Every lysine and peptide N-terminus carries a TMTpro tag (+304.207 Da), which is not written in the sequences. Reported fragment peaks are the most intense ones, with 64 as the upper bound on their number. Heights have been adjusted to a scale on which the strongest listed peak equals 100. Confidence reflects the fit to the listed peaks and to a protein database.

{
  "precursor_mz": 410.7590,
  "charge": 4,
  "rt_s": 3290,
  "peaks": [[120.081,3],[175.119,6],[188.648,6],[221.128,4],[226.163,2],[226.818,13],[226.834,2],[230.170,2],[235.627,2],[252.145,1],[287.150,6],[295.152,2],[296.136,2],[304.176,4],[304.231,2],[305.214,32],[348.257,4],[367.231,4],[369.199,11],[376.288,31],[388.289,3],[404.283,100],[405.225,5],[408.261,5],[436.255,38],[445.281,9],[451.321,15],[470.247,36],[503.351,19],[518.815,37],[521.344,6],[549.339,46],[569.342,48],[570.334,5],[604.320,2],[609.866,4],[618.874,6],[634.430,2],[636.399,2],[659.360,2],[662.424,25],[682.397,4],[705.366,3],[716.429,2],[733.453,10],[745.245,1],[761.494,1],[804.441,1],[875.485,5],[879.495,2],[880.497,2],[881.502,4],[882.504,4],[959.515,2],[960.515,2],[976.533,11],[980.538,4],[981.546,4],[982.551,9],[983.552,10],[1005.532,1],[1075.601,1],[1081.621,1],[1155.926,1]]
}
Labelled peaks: 451.321 y1; 226.163 y1++; 636.399 y3; 733.453 y4; 367.231 y4++; 445.281 y5++; 518.815 y6++; 569.342 y7++; 618.874 y8++; 404.283 b1; 503.351 b2; 716.429 y4-NH3; 609.866 y8-H2O++; 376.288 a1; 304.176 internal FR; 405.225 internal TFR; 120.081 immonium F; 305.214 tag ion
Proposed peptide: VVTFRPGQK (confident, 99%)
Modifications: only the fixed ones
Formula: C63[13C]14H128N16[15N]4O18
Mass error: +0.1 ppm
Matched intensity: 52%
Bond coverage: 7 of 8
Order not fixed by the main ion series: G7-Q8
Likely co-fragmented peptide: MILVTGHR/3 at m/z 410.92, with 175.119 y1; 369.199 y3; 470.247 y4; 549.339 b2; 662.424 b3; 682.397 y6; 761.494 b4

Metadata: Digest: trypsin. Spectra were acquired on Orbitrap Fusion Lumos.